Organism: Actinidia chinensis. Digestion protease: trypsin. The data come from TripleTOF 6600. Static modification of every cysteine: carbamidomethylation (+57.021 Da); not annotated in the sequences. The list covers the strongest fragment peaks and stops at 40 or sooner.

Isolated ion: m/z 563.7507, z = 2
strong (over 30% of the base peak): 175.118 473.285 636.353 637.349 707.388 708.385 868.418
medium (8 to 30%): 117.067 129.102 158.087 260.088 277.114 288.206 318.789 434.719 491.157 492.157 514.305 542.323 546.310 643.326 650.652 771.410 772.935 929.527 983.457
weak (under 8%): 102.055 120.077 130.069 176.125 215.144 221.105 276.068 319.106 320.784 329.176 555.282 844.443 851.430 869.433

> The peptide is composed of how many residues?
A total of 10 residues.

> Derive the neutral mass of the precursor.
It comes to 1125.487 Da, via (m/z − 1.00728) × 2.

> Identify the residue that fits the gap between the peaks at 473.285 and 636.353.
That is a gap of 163.068, so it matches tyrosine (Y) (residue mass 163.063).

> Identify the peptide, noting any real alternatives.
SGDCAYNALR (0.99)

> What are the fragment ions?
a2: 117.067
y1: 175.118
b3: 260.088
y2: 288.206
y4: 473.285
b5: 491.157
y5: 636.353
y6: 707.388

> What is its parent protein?
methionine S-methyltransferase (CEY00_Acc24285, A0A2R6Q1Q3), residues 20 to 29.

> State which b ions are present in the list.
b3 and b5.